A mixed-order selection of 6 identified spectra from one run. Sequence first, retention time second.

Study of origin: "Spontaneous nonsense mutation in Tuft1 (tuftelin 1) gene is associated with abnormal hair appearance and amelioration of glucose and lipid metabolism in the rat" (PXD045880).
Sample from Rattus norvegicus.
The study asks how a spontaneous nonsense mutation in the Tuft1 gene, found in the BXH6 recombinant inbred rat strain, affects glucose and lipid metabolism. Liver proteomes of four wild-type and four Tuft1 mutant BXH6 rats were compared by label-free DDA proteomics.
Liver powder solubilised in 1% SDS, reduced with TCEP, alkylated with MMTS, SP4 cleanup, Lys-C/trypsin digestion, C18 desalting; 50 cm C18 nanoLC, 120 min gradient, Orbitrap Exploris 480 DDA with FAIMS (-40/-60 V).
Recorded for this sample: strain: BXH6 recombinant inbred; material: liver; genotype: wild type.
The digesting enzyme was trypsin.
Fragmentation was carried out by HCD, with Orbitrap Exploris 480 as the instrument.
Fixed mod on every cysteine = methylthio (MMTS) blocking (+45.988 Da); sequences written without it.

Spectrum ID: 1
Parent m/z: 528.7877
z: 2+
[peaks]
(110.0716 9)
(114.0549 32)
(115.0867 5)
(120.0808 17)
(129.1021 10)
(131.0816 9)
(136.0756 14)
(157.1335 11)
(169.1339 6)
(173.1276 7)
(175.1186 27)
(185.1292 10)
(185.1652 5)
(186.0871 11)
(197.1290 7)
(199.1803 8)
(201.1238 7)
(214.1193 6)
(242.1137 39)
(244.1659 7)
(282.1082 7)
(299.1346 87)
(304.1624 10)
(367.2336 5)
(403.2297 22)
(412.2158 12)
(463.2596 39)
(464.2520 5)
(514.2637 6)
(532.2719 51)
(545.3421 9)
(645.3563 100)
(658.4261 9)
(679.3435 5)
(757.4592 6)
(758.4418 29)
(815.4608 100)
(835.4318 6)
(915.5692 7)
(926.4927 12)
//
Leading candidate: (ac)-AQGLIEVER
How sure: 0.99
Interpreted peaks: y1+ at 175.12, y2+ at 304.16, y3+ at 403.23, y4+ at 532.27, y5+ at 645.36, y6+ at 758.44, y7+ at 815.46, b1+ at 114.05, b2+ at 242.11, b3+ at 299.13, b4+ at 412.22, y4-H2O+ at 514.26, y8-NH3+ at 926.49, y8-H2O++ at 463.26, b3-NH3+ at 282.11, a2+ at 214.12, int. QG at 186.09
Elution time: 79.3 minutes

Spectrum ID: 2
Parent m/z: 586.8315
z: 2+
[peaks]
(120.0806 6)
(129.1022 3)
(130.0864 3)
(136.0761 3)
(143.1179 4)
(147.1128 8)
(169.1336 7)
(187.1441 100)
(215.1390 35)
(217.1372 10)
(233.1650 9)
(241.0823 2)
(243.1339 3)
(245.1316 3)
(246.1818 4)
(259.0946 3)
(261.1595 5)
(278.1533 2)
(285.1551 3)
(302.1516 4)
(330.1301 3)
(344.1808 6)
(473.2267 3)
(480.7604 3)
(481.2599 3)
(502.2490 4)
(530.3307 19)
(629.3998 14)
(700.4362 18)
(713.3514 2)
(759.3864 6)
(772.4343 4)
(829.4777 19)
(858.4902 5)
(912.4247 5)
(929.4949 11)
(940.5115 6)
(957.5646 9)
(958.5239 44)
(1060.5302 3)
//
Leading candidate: TLEEAVGNIVK
How sure: 0.99
Interpreted peaks: y1+ at 147.11, y2+ at 246.18, y5+ at 530.33, y6+ at 629.40, y7+ at 700.44, y8+ at 829.48, y9+ at 958.52, b2+ at 215.14, b3+ at 344.18, b4+ at 473.23, y1-H2O+ at 129.10, y1-NH3+ at 130.09, y9-H2O+ at 940.51, a2+ at 187.14, int. EE-H2O at 241.08, int. LE at 243.13, int. EE at 259.09, int. GNI at 285.16, int. EEA at 330.13
Probably co-isolated: IMGLGLSPEEK, 2+, precursor 587.31. Ions: b2+ at 245.13, b3+ at 302.15, y4+ at 502.25, y7+ at 759.39, y9+ at 929.49, y10+ at 1060.53
Elution time: 67.4 minutes

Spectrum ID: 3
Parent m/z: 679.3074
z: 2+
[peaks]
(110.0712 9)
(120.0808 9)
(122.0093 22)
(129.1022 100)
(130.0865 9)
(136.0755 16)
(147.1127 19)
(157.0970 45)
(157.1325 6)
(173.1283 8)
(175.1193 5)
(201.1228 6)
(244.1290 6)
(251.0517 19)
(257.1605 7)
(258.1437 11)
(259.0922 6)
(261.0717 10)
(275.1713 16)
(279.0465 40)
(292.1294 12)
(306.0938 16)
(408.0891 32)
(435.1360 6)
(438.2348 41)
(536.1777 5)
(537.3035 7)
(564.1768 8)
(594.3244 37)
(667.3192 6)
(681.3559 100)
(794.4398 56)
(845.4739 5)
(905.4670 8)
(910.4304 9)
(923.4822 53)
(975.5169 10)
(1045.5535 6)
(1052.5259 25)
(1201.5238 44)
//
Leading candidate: GVCEEISGVYQK
How sure: 0.99
Interpreted peaks: y1+ at 147.11, y2+ at 275.17, y3+ at 438.23, y4+ at 537.30, y5+ at 594.32, y6+ at 681.36, y7+ at 794.44, y8+ at 923.48, y9+ at 1052.53, y10+ at 1201.52, b2+ at 157.10, b3+ at 306.09, b4+ at 435.14, b5+ at 564.18, y1-NH3+ at 130.09, y2-H2O+ at 257.16, y2-NH3+ at 258.14, y8-H2O+ at 905.47, a2+ at 129.10, int. IS-CO at 173.13, int. IS at 201.12, int. SGV at 244.13, int. CE-CO at 251.05, int. EE at 259.09, int. CE at 279.05, int. YQ at 292.13, int. CEE at 408.09, immonium Y at 136.08
Elution time: 76.6 minutes

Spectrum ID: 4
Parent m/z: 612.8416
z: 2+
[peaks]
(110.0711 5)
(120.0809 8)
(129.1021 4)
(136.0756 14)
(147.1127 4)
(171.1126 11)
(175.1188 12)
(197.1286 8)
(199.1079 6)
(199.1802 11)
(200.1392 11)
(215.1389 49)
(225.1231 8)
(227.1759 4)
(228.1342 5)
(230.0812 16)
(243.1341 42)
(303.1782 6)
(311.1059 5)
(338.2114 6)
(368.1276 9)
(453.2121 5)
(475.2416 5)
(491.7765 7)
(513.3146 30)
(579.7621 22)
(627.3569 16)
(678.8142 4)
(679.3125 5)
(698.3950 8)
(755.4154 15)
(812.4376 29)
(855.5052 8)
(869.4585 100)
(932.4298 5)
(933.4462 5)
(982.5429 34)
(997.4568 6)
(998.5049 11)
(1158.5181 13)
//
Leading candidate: ELLGGGANPLQR
How sure: 0.99
Interpreted peaks: y1+ at 175.12, y2+ at 303.18, y4+ at 513.31, y5+ at 627.36, y6+ at 698.40, y7+ at 755.42, y8+ at 812.44, y9+ at 869.46, y10+ at 982.54, y10++ at 491.78, b2+ at 243.13, b2-H2O+ at 225.12, b3-H2O+ at 338.21, a2+ at 215.14, int. LG at 171.11, int. LL-CO at 199.18, int. LL at 227.18, int. LGG at 228.13
Elution time: 62.5 minutes

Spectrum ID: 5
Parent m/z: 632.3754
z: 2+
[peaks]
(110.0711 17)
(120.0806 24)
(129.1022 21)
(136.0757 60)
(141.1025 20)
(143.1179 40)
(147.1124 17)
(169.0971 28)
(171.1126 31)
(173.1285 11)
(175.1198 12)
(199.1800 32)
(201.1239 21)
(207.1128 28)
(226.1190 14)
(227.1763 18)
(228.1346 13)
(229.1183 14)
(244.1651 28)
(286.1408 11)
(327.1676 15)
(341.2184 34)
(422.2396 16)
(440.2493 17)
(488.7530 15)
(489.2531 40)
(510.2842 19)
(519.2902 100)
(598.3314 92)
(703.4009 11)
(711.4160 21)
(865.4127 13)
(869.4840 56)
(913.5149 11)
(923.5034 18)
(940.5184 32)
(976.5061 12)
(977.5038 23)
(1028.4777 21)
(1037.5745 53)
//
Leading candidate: ILPAGTLPTQPR
How sure: 0.99
Interpreted peaks: y1+ at 175.12, y5+ at 598.33, y6+ at 711.42, y8+ at 869.48, y9+ at 940.52, y10+ at 1037.57, y10++ at 519.29, b2+ at 227.18, y9-NH3+ at 923.50, y10-H2O++ at 510.28, a2+ at 199.18, int. PA-CO at 141.10, int. PA at 169.10, int. QP at 226.12, int. PTQ at 327.17, int. LPTQ at 440.25
Elution time: 58.1 minutes

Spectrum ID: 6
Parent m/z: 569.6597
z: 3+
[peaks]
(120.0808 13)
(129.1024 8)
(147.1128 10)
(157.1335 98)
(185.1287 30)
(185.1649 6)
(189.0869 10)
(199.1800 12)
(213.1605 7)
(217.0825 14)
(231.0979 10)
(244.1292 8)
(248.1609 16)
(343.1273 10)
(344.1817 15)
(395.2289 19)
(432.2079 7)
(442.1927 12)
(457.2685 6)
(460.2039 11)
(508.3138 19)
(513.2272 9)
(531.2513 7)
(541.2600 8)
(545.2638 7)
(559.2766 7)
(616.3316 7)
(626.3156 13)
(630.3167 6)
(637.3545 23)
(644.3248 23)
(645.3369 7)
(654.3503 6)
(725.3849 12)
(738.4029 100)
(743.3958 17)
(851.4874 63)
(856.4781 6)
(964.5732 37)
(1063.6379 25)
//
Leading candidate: AISESGVVLITELFTK
How sure: 0.99
Interpreted peaks: y1+ at 147.11, y2+ at 248.16, y3+ at 395.23, y4+ at 508.31, y5+ at 637.35, y6+ at 738.40, y7+ at 851.49, y8+ at 964.57, y9+ at 1063.64, b2+ at 185.13, b7+ at 644.32, b8+ at 743.40, b9+ at 856.48, y1-H2O+ at 129.10, b7-H2O+ at 626.32, b8-H2O+ at 725.38, a2+ at 157.13, a7+ at 616.33, int. VL-CO at 185.16, int. SE-CO at 189.09, int. VL at 213.16, int. SE at 217.08, int. TE at 231.10, int. SGV at 244.13, int. ITE at 344.18, int. LITE at 457.27, immonium F at 120.08
Elution time: 127.1 minutes